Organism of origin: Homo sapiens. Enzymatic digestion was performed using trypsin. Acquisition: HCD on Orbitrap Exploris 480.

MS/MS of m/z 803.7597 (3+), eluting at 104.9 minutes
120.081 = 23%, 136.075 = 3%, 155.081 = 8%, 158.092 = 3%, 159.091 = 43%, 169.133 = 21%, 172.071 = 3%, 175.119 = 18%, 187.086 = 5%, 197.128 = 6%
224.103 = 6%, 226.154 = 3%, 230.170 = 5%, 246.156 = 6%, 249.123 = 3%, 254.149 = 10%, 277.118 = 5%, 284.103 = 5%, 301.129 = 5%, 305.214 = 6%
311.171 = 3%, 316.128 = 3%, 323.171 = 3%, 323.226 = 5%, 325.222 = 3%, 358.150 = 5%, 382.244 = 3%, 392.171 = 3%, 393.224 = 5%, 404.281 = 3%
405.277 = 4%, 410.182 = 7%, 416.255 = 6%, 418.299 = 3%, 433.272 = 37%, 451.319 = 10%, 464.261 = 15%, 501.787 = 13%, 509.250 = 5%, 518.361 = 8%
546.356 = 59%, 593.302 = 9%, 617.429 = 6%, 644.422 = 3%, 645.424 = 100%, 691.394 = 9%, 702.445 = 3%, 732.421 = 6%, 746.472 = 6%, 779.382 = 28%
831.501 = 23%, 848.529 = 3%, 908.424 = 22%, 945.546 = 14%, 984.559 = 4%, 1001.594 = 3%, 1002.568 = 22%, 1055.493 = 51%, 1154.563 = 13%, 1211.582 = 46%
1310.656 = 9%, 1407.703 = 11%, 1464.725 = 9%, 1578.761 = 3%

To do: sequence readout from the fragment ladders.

Neutral mass 2408.257 Da (precursor m/z 803.7597, 3+).

Here is the y series, read from the C-terminus and starting from water plus a proton (19.018):
y1 175.119: +156.101 = R
y2 246.156: +71.037 = A
y3 393.224: +147.068 = F
y4 464.261: +71.037 = A
y5 593.302: +129.041 = E
y6 779.382: +186.080 = W
y7 908.424: +129.042 = E
y8 1055.493: +147.069 = F
y9 1154.563: +99.070 = V
y10 1211.582: +57.019 = G
y11 1310.656: +99.074 = V
y12 1407.703: +97.047 = P
y13 1464.725: +57.022 = G
y14 1578.761: +114.036 = N
Taking the last y ion from MH+ leaves 830.50 = a gap, left open

b series, reading in from the N-terminus, initial value a proton (1.007):
b1 433.272: +432.265 = Q with the terminal +304.21
b2 546.356: +113.084 = L/I
b3 645.424: +99.068 = V
b4 831.501: +186.077 = W
b5 945.546: +114.045 = N
b6 1002.568: +57.022 = G

Matched peptide: (+304.21)-QIVWNGPVGVFEWEAFAR. Calculated mass: 2408.260 Da. Telling L from I takes more than these masses.

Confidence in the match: very high, 99%
Annotated peaks: 120.081 imm F | 155.081 internal-GP | 158.092 y1-NH3 | 159.091 imm W | 169.133 internal-PV-CO | 172.071 internal-NG | 175.119 y1 | 197.128 internal-PV | 246.156 y2 | 249.123 internal-FE-CO | 254.149 internal-GPV | 277.118 internal-FE | 301.129 internal-WN | 305.214 tag ion | 311.171 internal-GPVG | 316.128 internal-EW | 358.150 internal-WNG | 393.224 y3 | 405.277 a1 | 433.272 b1 | 464.261 y4 | 518.361 a2 | 546.356 b2 | 593.302 y5 | 617.429 a3 | 645.424 b3 | 779.382 y6 | 831.501 b4 | 908.424 y7 | 945.546 b5 | 984.559 b6-H2O | 1002.568 b6 | 1055.493 y8 | 1154.563 y9 | 1211.582 y10 | 1310.656 y11 | 1407.703 y12 | 1464.725 y13 | 1578.761 y14